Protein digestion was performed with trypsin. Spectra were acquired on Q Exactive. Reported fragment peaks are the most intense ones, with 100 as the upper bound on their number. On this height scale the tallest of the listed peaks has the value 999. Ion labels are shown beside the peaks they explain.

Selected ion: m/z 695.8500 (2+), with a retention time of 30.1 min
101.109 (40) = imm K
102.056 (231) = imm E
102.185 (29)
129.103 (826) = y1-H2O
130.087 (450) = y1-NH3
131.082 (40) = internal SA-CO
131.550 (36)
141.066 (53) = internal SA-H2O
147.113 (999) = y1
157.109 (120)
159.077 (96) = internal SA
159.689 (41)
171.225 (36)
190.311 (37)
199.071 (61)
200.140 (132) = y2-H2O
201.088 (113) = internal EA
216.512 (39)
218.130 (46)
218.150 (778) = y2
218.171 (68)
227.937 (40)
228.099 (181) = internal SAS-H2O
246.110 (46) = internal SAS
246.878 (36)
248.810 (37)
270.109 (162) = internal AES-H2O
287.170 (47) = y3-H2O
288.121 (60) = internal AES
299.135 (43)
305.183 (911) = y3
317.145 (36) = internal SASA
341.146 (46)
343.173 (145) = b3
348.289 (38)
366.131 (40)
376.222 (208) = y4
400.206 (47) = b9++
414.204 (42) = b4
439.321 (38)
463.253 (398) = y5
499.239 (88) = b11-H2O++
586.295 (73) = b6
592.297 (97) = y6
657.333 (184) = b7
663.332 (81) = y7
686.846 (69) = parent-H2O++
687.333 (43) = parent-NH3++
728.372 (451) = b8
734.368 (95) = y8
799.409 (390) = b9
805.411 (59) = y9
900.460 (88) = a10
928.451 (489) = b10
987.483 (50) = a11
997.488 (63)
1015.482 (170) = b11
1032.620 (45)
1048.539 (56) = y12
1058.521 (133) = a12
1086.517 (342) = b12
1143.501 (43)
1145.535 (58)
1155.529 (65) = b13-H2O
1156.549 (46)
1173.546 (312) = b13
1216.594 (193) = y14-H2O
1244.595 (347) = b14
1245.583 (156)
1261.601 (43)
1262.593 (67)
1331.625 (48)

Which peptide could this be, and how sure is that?
RGEATAAAAESASAK, probability 0.99

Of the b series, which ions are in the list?
b3, b4, b6, b7, b8, b9, b10, b11, b12, b13 and b14.

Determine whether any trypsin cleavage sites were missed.
1, after R1.

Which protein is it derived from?
Uncharacterized protein (LtaPh_0100600, A0A640K7S3, Leishmania tarentolae), residues 205 to 219.

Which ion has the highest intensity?
m/z 147.113 represents y1, namely the last residue (K), charge 1+.